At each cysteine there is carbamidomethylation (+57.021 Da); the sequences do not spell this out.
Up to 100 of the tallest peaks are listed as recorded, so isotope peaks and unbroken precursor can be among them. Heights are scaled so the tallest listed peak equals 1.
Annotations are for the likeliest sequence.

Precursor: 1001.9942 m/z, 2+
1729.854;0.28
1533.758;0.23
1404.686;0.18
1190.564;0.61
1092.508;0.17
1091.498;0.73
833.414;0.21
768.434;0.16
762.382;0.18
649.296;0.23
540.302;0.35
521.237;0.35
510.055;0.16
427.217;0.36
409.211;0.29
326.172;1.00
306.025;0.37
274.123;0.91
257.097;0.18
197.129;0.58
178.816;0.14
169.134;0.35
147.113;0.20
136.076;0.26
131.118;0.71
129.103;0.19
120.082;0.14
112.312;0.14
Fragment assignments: 147.113: y1+ | 521.237: y4+ | 649.296: y5+ | 762.382: y6+ | 833.414: y7+ | 1091.498: y9+ | 1190.564: y10+ | 1404.686: y12+ | 1533.758: y13+ | 1729.854: y15+ | 274.123: b2+ | 129.103: y1-H2O+ | 169.134: int. PV-CO | 197.129: int. PV | 326.172: int. PVE | 427.217: int. PVET | 540.302: int. PVETL | 1092.508: y9+ 13C
Ranked matches:
1) ICPVETLVEEAIQCAE[Methyl]K (confidence 85%)
PTMs: methylation on E16
Monoisotopic mass: 2001.9751 Da
Error: -0.6 ppm
Backbone bonds with an ion: 10 of 16
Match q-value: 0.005
Species: Homo sapiens
Precursor neutral mass: 2001.974 Da
Residues whose order the peaks leave open: I1-C2, P3-V4, T6-L7, C14-E16

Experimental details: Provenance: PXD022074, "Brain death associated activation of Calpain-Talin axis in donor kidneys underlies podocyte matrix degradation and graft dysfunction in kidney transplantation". In terms of species, the sample is from Homo sapiens. Sample conditions: run type: fraction series; material: kidney cortex biopsy, pooled; fraction: gel slice 18. Protease: trypsin. Recorded on Q Exactive HF.